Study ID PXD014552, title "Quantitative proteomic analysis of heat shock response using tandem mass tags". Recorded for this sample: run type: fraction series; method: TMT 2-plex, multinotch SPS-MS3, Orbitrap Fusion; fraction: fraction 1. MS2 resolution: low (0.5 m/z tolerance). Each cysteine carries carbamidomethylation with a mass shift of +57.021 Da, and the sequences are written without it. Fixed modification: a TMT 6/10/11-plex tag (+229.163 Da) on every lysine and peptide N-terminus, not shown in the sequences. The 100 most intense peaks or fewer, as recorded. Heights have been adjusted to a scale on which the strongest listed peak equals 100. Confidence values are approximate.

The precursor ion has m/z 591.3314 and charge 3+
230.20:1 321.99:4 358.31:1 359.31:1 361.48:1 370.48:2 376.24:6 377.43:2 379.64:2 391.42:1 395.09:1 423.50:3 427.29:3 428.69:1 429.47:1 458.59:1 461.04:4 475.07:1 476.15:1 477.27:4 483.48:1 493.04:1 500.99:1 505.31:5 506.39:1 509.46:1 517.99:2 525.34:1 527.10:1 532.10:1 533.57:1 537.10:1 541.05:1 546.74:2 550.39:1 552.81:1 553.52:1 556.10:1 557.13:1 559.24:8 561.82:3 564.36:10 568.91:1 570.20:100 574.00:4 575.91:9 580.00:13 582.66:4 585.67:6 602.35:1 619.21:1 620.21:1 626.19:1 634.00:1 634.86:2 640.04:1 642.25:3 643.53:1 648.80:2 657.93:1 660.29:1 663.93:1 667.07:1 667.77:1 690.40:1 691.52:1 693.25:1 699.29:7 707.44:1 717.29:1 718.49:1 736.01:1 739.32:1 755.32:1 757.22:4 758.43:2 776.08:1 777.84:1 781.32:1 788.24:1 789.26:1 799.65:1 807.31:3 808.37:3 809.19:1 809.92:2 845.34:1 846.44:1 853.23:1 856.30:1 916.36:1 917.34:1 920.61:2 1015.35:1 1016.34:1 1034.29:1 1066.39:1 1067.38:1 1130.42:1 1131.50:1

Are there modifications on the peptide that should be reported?
Yes. To be listed: oxidation on M1.

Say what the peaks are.
376.24 is y1, 505.31 is y2, 757.22 is y4, 423.50 is b7 2+, 377.43 is y1 isotope, 506.39 is y2 isotope

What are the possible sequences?
M(ox)VLAGAGAVDHEK
How sure: high